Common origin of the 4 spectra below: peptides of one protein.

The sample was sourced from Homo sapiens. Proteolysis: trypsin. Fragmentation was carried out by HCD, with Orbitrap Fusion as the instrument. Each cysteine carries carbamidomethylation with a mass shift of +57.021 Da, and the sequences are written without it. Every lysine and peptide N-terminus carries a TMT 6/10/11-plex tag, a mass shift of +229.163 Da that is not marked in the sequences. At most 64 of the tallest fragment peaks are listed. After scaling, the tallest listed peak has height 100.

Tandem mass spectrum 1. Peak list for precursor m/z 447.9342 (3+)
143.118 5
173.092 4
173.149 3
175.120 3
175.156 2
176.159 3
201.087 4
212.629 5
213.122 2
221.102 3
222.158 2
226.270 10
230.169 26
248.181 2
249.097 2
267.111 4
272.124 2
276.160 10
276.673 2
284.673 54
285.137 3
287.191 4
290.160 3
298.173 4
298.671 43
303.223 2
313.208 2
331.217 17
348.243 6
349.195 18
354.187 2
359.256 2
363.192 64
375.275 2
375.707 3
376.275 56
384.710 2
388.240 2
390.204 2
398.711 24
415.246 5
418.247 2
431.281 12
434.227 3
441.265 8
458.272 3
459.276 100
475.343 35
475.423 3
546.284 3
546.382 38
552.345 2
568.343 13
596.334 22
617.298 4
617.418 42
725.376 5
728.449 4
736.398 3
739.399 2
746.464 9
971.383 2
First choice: TQHEAAVK [99%]
Fragment annotation:
- 173.092: internal EA-CO
- 201.087: internal EA
- 230.169: tag ion
- 249.097: internal HE-H2O
- 267.111: internal HE
- 272.124: internal EAA
- 290.160: b3-NH3^2+
- 298.671: b3^2+
- 303.223: a1
- 331.217: b1
- 354.187: b4-H2O^2+
- 363.192: b4^2+
- 376.275: y1
- 398.711: b5^2+
- 431.281: a2
- 434.227: b6^2+
- 441.265: b2-H2O
- 459.276: b2
- 475.343: y2
- 546.382: y3
- 568.343: a3
- 596.334: b3
- 617.418: y4
- 725.376: b4
- 728.449: y5-H2O
- 746.464: y5

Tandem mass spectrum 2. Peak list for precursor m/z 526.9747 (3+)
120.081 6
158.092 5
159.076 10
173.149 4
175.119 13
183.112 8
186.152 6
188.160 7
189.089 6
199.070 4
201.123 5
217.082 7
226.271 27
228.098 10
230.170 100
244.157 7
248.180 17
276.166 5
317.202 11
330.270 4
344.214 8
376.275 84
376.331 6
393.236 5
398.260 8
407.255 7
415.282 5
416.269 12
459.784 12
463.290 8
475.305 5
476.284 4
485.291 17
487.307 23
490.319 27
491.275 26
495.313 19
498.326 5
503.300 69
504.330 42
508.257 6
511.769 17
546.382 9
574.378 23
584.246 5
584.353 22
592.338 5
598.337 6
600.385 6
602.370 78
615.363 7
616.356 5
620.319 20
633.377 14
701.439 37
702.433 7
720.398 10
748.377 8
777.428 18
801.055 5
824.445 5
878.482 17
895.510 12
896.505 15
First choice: SVSVVTGSEQK [99%]
Fragment annotation:
- 159.076: internal TG
- 183.112: internal VT-H2O
- 199.070: internal SE-H2O
- 201.123: internal VT
- 217.082: internal SE
- 230.170: tag ion
- 244.157: y2-NH3^2+
- 317.202: b1
- 376.275: y1
- 398.260: b2-H2O
- 416.269: b2
- 475.305: a3
- 485.291: b3-H2O
- 487.307: y2-NH3
- 503.300: b3
- 504.330: y2
- 574.378: a4
- 584.353: b4-H2O
- 602.370: b4
- 615.363: y3-H2O
- 616.356: y3-NH3
- 633.377: y3
- 701.439: b5
- 720.398: y4
- 777.428: y5
- 878.482: y6

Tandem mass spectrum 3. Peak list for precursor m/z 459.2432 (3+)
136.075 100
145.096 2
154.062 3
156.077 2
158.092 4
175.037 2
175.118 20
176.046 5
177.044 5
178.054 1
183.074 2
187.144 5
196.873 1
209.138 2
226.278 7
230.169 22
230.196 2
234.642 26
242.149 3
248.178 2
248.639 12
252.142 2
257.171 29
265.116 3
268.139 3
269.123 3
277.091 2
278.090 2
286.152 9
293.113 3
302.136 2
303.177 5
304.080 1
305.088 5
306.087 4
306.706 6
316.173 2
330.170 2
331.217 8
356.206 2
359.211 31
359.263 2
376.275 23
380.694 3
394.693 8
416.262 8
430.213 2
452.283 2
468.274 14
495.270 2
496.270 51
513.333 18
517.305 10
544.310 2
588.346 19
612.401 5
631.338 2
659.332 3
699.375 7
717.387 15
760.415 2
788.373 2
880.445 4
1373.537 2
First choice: EHYEATIQR [99%]
Fragment annotation:
- 136.075: imm. Y
- 158.092: y1-NH3
- 175.118: y1
- 230.169: tag ion
- 242.149: internal IQ
- 248.639: b2^2+
- 265.116: internal YE-CO
- 286.152: y2-NH3
- 293.113: internal YE
- 302.136: internal EAT
- 303.177: y2
- 330.170: b3^2+
- 331.217: a1
- 359.211: b1
- 394.693: b4^2+
- 416.262: y3
- 430.213: b5^2+
- 468.274: a2
- 496.270: b2
- 517.305: y4
- 588.346: y5
- 631.338: a3
- 659.332: b3
- 699.375: y6-H2O
- 717.387: y6
- 788.373: b4
- 880.445: y7

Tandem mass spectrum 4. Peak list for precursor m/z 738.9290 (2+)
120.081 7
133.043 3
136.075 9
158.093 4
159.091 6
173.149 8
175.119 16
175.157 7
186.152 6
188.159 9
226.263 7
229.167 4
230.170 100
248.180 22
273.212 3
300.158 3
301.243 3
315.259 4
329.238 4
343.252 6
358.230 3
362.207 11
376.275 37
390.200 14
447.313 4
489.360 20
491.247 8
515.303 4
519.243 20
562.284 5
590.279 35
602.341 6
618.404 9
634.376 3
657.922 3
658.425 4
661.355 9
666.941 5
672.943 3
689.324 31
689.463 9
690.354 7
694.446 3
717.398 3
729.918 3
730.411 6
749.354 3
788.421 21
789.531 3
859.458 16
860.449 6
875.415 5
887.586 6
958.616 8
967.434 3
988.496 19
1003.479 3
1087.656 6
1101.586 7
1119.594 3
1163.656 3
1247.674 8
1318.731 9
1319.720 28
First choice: CEAVVAELK [99%]
Fragment annotation:
- 133.043: imm. C(cam)
- 230.170: tag ion
- 300.158: internal EAV
- 362.207: a1
- 376.275: y1
- 390.200: b1
- 489.360: y2
- 491.247: a2
- 519.243: b2
- 562.284: a3
- 590.279: b3
- 618.404: y3
- 729.918: parent-H2O^2+
- 730.411: parent-NH3^2+
- 788.421: b5
- 859.458: b6
- 887.586: y6
- 958.616: y7
- 988.496: b7
- 1087.656: y8
- 1101.586: b8

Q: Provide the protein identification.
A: Centrosomal protein of 131 kDa (CEP131, Q9UPN4).

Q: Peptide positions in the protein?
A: SVSVVTGSEQK (45-55), EHYEATIQR (621-629), CEAVVAELK (648-656), TQHEAAVK (1056-1063).

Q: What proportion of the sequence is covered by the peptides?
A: The protein has 1083 residues and they cover 37 of them (3%).